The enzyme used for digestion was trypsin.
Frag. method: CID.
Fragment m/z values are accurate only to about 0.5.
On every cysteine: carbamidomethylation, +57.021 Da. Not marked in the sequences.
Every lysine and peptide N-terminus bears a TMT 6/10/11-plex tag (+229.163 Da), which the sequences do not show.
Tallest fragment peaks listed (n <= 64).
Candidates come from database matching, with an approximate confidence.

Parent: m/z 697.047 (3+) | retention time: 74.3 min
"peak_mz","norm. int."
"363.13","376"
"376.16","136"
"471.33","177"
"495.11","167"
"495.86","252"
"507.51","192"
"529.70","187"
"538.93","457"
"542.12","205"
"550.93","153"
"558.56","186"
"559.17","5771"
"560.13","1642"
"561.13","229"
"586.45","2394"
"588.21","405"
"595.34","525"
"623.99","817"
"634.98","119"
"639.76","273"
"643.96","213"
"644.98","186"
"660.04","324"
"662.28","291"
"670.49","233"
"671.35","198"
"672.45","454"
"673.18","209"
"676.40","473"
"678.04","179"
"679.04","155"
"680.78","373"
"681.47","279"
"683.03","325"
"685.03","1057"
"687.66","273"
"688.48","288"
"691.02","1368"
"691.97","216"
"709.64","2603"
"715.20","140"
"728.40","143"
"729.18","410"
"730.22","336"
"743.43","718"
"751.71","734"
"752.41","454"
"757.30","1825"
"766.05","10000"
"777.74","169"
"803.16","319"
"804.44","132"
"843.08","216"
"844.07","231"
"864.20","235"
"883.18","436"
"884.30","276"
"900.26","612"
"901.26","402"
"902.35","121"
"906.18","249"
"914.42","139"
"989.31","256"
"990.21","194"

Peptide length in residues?
It contains 18 residues.

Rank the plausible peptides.
GSTLSQWSLGNGIPVTSR - 0.99

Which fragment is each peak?
  363.13 y3
  559.17 y5
  729.18 y7
  900.26 y9
  643.96 y12²⁺
  588.21 b4
  989.31 b7
  623.99 b10²⁺
  709.64 b12²⁺
  766.05 b13²⁺
  586.45 b9-H2O²⁺
  757.30 b13-H2O²⁺ or b13-NH3²⁺
  691.02 precursor-H2O³⁺
  560.13 y5 iso1
  901.26 y9 iso1
  990.21 b7 iso1

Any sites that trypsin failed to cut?
No missed sites.

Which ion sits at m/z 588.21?
The peak at m/z 588.21 is b4: the first 4 residues (GSTL), charge 1+.

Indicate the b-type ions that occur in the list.
b4, b7, b10, b12 and b13.

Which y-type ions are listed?
y3, y5, y7, y9 and y12.